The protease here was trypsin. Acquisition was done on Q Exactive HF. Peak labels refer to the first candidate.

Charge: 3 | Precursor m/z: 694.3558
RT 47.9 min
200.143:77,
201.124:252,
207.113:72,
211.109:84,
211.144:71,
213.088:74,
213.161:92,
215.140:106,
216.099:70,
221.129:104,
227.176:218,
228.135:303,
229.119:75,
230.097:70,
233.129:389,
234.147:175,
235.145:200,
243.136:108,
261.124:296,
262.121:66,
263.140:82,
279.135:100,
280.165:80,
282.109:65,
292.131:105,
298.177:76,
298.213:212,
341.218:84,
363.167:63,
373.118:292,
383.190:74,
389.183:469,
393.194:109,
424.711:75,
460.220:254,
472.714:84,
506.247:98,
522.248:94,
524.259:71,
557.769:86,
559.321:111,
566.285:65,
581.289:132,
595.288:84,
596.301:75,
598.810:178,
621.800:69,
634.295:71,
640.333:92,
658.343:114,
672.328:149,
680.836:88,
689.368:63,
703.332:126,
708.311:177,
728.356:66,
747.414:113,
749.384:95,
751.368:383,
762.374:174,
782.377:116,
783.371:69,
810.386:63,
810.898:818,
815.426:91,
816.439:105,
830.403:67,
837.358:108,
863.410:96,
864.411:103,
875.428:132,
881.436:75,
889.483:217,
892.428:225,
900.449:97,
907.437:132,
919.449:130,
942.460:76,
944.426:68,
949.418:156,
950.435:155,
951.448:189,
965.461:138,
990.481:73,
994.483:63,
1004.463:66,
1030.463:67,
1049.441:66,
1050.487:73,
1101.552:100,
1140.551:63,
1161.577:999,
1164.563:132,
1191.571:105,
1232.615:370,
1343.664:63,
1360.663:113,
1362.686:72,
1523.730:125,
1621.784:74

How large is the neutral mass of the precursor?
M = (m/z − 1.00728) × 3 = 2080.046 Da.

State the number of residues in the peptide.
It has 17 residues.

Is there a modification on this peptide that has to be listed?
The answer is no.

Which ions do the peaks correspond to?
* 393.194 = y3
* 708.311 = y5
* 837.358 = y6
* 965.461 = y7
* 1161.577 = y9
* 581.289 = y9^2
* 1232.615 = y10
* 1360.663 = y11
* 680.836 = y11^2
* 1523.730 = y12
* 762.374 = y12^2
* 810.898 = y13^2
* 892.428 = y14^2
* 595.288 = y14^3
* 298.213 = b3
* 524.259 = y8-NH3^2
* 1343.664 = y11-NH3
* 672.328 = y11-NH3^2
* 363.167 = YQA internal
* 389.183 = PYQ internal
* 460.220 = PYQA internal

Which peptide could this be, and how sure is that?
VVVYPYQAPVKEWESMR - near certain, 99%